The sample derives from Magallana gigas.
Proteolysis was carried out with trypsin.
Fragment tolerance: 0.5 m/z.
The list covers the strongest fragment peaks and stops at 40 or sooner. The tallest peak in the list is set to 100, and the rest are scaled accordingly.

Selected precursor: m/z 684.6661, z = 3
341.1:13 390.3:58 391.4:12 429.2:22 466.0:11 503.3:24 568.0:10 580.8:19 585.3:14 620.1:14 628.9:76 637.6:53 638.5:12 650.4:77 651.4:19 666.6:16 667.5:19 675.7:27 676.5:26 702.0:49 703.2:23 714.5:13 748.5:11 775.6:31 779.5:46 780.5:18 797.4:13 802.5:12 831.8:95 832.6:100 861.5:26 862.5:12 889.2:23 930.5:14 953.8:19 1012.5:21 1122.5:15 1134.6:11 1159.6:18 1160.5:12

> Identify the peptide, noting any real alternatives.
* KFDDPDIVDDLEFLNEK [99%]

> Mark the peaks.
mz,ion
390.3,y3
391.4,y3 iso1
466.0,b8 2+
503.3,y4
580.8,b10 2+
585.3,b5-H2O
637.6,b11 2+
650.4,y5
651.4,y5 iso1
702.0,b12 2+
775.6,b13 2+
779.5,y6
780.5,y6 iso1
831.8,y14 2+ or b14 2+
889.2,y15 2+ or b15 2+
930.5,b8
953.8,b16 2+ or y16-H2O 2+
1122.5,y9